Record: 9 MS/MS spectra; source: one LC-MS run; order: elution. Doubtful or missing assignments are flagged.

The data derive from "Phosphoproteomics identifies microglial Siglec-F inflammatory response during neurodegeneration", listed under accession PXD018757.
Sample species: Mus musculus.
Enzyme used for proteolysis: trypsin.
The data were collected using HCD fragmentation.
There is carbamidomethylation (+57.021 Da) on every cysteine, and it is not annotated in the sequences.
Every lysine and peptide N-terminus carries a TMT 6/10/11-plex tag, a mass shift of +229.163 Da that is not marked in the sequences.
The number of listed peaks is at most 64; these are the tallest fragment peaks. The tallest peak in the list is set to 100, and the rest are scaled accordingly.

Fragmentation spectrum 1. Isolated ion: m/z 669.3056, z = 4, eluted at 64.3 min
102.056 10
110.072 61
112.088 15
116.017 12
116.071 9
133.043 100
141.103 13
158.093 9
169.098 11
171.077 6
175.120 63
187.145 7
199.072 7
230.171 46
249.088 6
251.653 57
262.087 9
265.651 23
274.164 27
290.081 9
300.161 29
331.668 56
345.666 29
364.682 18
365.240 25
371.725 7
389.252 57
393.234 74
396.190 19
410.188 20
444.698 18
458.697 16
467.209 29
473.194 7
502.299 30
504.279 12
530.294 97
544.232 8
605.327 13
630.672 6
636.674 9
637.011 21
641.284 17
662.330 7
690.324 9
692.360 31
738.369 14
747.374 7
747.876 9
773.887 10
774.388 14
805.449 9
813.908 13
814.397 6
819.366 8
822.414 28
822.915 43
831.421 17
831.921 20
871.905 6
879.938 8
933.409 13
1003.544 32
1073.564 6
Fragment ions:
* 102.056 = imm E
* 110.072 = imm H
* 112.088 = imm R-NH3
* 133.043 = imm C(cam)
* 141.103 = int PA-CO
* 158.093 = y_1-NH3
* 169.098 = int PA
* 175.120 = y_1
* 230.171 = whole tag
* 262.087 = int CE-CO
* 265.651 = b_2++
* 290.081 = int CE
* 345.666 = b_3++
* 365.240 = a_1
* 389.252 = y_3
* 393.234 = b_1
* 410.188 = b_4++
* 458.697 = b_5-NH3++
* 467.209 = b_5++
* 502.299 = a_2
* 504.279 = y_4
* 530.294 = b_2
* 605.327 = y_5
* 662.330 = a_3
* 690.324 = b_3
* 692.360 = y_6
* 738.369 = y_13-H3PO4++
* 773.887 = y_14-H3PO4++
* 774.388 = y_14-H3PO4++ isotope
* 805.449 = y_7
* 819.366 = b_4
* 822.414 = y_15-H3PO4++
* 822.915 = y_15-H3PO4++ isotope
* 933.409 = b_5
* 1003.544 = y_9
Sequence: YHCENPASCRS[+79.9663]PTLSTDTLR (70%); or YHCENPAS[+79.9663]CRSPTLSTDTLR (30%)
Same sequence; the site is what is uncertain.
Neutral mass: 2673.193 Da

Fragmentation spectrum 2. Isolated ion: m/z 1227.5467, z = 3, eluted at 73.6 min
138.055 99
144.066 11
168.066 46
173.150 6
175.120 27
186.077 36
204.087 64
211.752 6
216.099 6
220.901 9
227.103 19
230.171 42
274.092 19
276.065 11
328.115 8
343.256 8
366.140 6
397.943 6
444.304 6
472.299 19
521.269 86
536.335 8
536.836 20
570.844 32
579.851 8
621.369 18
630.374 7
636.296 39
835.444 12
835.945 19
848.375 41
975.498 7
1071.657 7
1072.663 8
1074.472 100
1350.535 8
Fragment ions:
* 175.120 = y_1
* 216.099 = int NT
* 227.103 = int PE
* 230.171 = whole tag
* 276.065 = int CD
* 328.115 = int PDD
* 343.256 = b_1
* 444.304 = a_2
* 472.299 = b_2
* 521.269 = y_5
* 536.335 = b_5++
* 570.844 = b_6-H3PO4++
* 621.369 = b_7-H3PO4++
* 636.296 = y_6
* 835.444 = b_11-H3PO4++
* 835.945 = b_11-H3PO4++ isotope
* 848.375 = y_8
* 1071.657 = b_5
* 1072.663 = b_5 isotope
* 1074.472 = y_10
Sequence: LEKQNS[+79.9663]TPESDYDNTACDPEPDDTGSTR (55%); or LEKQNST[+79.9663]PESDYDNTACDPEPDDTGSTR (30%)
Same sequence; the site is what is uncertain.
Neutral mass: 3679.618 Da

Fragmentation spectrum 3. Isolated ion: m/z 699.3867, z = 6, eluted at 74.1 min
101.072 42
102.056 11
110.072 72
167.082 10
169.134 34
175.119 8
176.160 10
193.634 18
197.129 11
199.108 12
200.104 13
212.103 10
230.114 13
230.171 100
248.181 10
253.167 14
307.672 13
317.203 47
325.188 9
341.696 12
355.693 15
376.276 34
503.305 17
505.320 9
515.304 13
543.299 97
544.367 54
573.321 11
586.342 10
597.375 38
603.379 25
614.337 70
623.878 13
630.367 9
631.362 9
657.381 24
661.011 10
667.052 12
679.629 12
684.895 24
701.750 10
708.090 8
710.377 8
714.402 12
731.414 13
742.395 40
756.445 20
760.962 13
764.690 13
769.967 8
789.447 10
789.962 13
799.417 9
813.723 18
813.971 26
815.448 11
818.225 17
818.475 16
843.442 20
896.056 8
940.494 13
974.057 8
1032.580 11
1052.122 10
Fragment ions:
* 101.072 = imm Q
* 102.056 = imm E
* 110.072 = imm H
* 230.171 = whole tag
* 317.203 = b_1
* 325.188 = int PVQ
* 376.276 = y_1
* 515.304 = a_3
* 543.299 = b_3
* 544.367 = y_3
* 586.342 = a_4
* 614.337 = b_4
* 714.402 = a_5
* 742.395 = b_5
* 760.962 = y_10-H3PO4++
* 815.448 = a_6
* 843.442 = b_6
* 940.494 = b_7
* 1052.122 = y_15-H3PO4++
Sequence: SPEAQTPVQEEAKHPTDIRPPEQVKS[+79.9663]PAK (70%); or SPEAQTPVQEEAKHPT[+79.9663]DIRPPEQVKSPAK (15%)
Same sequence; the site is what is uncertain.
Neutral mass: 4190.277 Da

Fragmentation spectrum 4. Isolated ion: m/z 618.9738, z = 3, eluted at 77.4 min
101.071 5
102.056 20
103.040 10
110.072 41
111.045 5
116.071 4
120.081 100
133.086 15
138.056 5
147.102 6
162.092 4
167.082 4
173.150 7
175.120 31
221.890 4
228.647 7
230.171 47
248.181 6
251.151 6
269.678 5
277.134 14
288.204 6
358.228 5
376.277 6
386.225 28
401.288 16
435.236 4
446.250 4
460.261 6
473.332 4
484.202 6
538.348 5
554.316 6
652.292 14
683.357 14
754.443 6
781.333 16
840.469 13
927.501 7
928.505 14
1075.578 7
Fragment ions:
* 101.071 = imm Q
* 102.056 = imm E
* 110.072 = imm H
* 120.081 = imm F
* 175.120 = y_1
* 230.171 = whole tag
* 251.151 = int HL
* 269.678 = y_4++
* 288.204 = y_2
* 386.225 = b_2-H3PO4
* 401.288 = y_3
* 484.202 = b_2
* 538.348 = y_4
* 554.316 = b_4-H3PO4
* 652.292 = b_4
* 683.357 = b_5-H3PO4
* 781.333 = b_5
* 840.469 = y_7
* 927.501 = y_8
Sequence: SS[+79.9663]PAEFSSSQHLLR (75%); or S[+79.9663]SPAEFSSSQHLLR (20%)
Same sequence; the site is what is uncertain.
Neutral mass: 1853.900 Da

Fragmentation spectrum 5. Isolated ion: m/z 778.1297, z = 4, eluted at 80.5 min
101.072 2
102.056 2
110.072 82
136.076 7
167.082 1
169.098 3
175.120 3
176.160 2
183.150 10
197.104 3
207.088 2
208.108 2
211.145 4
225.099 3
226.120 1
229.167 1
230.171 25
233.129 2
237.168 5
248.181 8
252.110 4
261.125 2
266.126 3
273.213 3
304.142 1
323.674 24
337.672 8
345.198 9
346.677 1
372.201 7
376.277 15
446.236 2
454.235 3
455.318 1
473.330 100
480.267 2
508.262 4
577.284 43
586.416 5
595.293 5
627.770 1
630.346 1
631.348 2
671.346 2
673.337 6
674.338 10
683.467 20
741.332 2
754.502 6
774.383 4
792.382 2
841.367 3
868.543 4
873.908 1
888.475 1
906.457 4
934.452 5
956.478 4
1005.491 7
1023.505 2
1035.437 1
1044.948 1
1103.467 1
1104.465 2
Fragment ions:
* 101.072 = imm Q
* 110.072 = imm H
* 136.076 = imm Y
* 169.098 = int AP
* 183.150 = int PL-CO
* 197.104 = int SH-CO
* 207.088 = int SH-H2O
* 211.145 = int PL
* 225.099 = int SH
* 230.171 = whole tag
* 233.129 = int PY-CO
* 237.168 = y_2++
* 252.110 = int HN
* 261.125 = int PY
* 266.126 = int HQ
* 345.198 = b_1
* 376.277 = y_1
* 455.318 = y_2-H2O
* 473.330 = y_2
* 480.267 = a_2
* 508.262 = b_2
* 577.284 = b_3-H3PO4
* 586.416 = y_3
* 674.338 = b_4-H3PO4
* 683.467 = y_4
* 741.332 = int PSHQQY
* 754.502 = y_5
* 868.543 = y_6
* 934.452 = b_6-H3PO4
* 1005.491 = b_7-H3PO4
* 1103.467 = b_7
* 1104.465 = b_7 isotope
Sequence: DYS[+79.9663]PPYAPSHQQYSSSHNAPLPK (98%)
Modified residues: phosphorylation on S3
Theoretical neutral mass: 3108.4748 Da
Bonds covered: 9 of 22
Neutral mass: 3108.490 Da
Residues the ladder does not order: S3-A7, P8-H17

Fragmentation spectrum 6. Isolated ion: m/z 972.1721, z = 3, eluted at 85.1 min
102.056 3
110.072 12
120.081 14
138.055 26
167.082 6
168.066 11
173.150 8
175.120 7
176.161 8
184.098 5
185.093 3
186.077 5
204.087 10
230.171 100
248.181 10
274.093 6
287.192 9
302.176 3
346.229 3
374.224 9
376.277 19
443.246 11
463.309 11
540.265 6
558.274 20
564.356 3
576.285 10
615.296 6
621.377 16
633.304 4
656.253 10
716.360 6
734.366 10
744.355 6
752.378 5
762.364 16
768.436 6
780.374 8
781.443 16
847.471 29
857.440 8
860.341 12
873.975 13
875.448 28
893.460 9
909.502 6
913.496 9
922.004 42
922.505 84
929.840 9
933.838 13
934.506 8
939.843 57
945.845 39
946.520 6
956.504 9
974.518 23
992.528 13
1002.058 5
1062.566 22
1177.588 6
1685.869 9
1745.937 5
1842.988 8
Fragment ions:
* 102.056 = imm E
* 120.081 = imm F
* 230.171 = whole tag
* 287.192 = b_1
* 346.229 = a_2
* 374.224 = b_2
* 376.277 = y_1
* 443.246 = b_3-H3PO4
* 463.309 = y_2
* 558.274 = b_4-H3PO4
* 564.356 = y_3
* 615.296 = b_5-H3PO4
* 621.377 = y_4
* 656.253 = b_4
* 762.364 = b_6-H3PO4
* 781.443 = int PPNKD
* 847.471 = y_6
* 860.341 = b_6
* 875.448 = b_7-H3PO4
* 913.496 = y_14-NH3++
* 922.004 = y_14++
* 922.505 = y_14++ isotope
* 934.506 = y_7
* 974.518 = b_8-H3PO4
* 1062.566 = y_9
* 1177.588 = y_10
* 1745.937 = y_13
* 1842.988 = y_14
Sequence: GSS[+79.9663]DGFIVPPNKDGASPEGTSK (95%)
Modified residues: phosphorylation on S3
Theoretical neutral mass: 2913.4730 Da
Bonds covered: 14 of 21
Neutral mass: 2913.494 Da
Residues the ladder does not order: S3-D4, G5-F6, I7-V8, P10-K12, G14-A15, P17-E18

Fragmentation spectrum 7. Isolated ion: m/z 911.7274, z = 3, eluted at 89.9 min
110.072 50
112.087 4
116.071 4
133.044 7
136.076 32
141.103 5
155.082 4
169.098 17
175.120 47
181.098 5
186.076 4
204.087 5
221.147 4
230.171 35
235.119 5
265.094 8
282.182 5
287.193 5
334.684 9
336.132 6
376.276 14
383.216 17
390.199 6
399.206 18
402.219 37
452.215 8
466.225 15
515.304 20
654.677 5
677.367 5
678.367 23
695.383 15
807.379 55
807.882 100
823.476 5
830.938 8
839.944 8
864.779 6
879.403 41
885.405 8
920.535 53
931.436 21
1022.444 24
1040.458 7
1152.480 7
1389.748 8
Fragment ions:
* 110.072 = imm H
* 112.087 = imm R-NH3
* 133.044 = imm C(cam)
* 136.076 = imm Y
* 141.103 = int PA-CO
* 169.098 = int PA
* 175.120 = y_1
* 230.171 = whole tag
* 282.182 = int PAL
* 287.193 = b_1
* 334.684 = y_5++
* 383.216 = y_3
* 390.199 = y_6-H2O++
* 399.206 = y_6++
* 402.219 = b_2
* 515.304 = b_3
* 678.367 = b_4
* 807.379 = y_13++
* 807.882 = y_13++ isotope
* 1022.444 = b_7-H3PO4
* 1152.480 = y_9-NH3
Sequence: GDIYCS[+79.9663]DPALYCPDEREHAR (90%)
Modified residues: phosphorylation on S6
Theoretical neutral mass: 2732.1563 Da
Bonds covered: 9 of 19
Neutral mass: 2732.160 Da
Residues the ladder does not order: C5-D7, P8-D14, R16-E17, H18-A19

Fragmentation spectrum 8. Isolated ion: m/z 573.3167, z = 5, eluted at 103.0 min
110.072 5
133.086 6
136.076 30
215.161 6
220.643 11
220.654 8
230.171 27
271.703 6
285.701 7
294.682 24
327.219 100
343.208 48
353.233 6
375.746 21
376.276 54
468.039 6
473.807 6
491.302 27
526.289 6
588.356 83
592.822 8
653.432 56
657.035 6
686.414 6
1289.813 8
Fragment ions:
* 136.076 = imm Y
* 220.643 = b_2-NH3++
* 230.171 = whole tag
* 285.701 = b_3++
* 294.682 = y_3++
* 327.219 = b_4-H3PO4++
* 343.208 = y_4++
* 375.746 = b_5-H3PO4++
* 376.276 = y_1
* 473.807 = b_7-H3PO4++
* 491.302 = y_2
* 588.356 = y_3
* 592.822 = b_9-H3PO4++
* 653.432 = b_4-H3PO4
Sequence: RAIT[+79.9663]PPVAS[+79.9663]PVGRPLYLPPDK (90%)
Modified residues: phosphorylation on T4 and phosphorylation on S9
Theoretical neutral mass: 2861.5375 Da
Bonds covered: 5 of 20
Neutral mass: 2861.547 Da
Residues the ladder does not order: R1-I3, T4-L17

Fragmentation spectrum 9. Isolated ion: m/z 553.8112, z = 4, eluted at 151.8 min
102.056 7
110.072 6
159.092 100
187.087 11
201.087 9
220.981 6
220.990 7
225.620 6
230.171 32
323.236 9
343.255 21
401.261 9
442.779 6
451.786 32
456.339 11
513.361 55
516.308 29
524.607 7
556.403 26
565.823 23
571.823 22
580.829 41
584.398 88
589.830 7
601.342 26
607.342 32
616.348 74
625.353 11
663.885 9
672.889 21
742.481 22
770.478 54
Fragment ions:
* 102.056 = imm E
* 159.092 = imm W
* 201.087 = int AE
* 230.171 = whole tag
* 323.236 = y_3++
* 343.255 = b_1
* 401.261 = y_5-H3PO4++
* 451.786 = y_6-H3PO4++
* 456.339 = b_2
* 513.361 = b_3
* 516.308 = y_7-H3PO4++
* 556.403 = a_4
* 580.829 = y_8-H3PO4++
* 584.398 = b_4
* 616.348 = y_9-H3PO4++
* 672.889 = y_10-H3PO4++
* 742.481 = a_5
* 770.478 = b_5
Sequence: ILGAWLAEETSS[+79.9663]LRK (60%); or ILGAWLAEETS[+79.9663]SLRK (35%)
Same sequence; the site is what is uncertain.
Neutral mass: 2211.216 Da